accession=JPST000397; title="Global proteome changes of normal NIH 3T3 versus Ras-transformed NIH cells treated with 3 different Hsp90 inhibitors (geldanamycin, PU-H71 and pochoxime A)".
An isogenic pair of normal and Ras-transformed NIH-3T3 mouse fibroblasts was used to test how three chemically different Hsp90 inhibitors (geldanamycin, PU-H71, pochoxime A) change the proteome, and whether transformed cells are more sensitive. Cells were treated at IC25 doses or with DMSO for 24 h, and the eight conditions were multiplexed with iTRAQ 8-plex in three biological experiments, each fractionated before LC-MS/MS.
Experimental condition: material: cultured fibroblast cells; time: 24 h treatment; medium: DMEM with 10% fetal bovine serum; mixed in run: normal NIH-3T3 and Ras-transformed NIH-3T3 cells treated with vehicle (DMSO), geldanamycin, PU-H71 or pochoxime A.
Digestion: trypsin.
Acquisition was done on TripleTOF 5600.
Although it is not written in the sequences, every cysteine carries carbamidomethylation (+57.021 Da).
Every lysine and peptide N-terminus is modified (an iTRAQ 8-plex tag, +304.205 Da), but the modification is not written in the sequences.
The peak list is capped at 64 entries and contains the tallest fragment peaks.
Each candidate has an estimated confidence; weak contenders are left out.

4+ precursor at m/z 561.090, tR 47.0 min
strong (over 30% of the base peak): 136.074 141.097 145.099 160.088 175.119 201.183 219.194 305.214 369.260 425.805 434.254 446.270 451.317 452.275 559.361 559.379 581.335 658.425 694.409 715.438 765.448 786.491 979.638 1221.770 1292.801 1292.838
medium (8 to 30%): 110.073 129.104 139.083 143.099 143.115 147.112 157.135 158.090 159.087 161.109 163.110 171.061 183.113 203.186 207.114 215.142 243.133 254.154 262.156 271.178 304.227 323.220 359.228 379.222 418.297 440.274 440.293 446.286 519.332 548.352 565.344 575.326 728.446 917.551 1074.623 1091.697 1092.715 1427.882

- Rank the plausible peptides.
  KLELEAYAGVISALR
Conf.: firm

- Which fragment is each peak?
  136.074 imm. Y; 158.090 y1-NH3; 175.119 y1; 271.178 y2-NH3; 305.214 intact tag; 369.260 b1²⁺; 425.805 b2²⁺; 446.270 y4; 559.361 y5; 575.326 y11²⁺; 658.425 y6; 715.438 y7; 728.446 b7²⁺; 786.491 y8; 979.638 b3; 1092.715 b4; 1221.770 b5; 1292.801 b6

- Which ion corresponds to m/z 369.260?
  m/z 369.260 is labelled b1²⁺, which refers to the first residue (K), charge 2+.

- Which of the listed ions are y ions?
  y1, y4, y5, y6, y7, y8 and y11.

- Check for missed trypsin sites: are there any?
  The enzyme failed to cut after K1, giving a count of 1.

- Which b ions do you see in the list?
  b1, b2, b3, b4, b5, b6 and b7.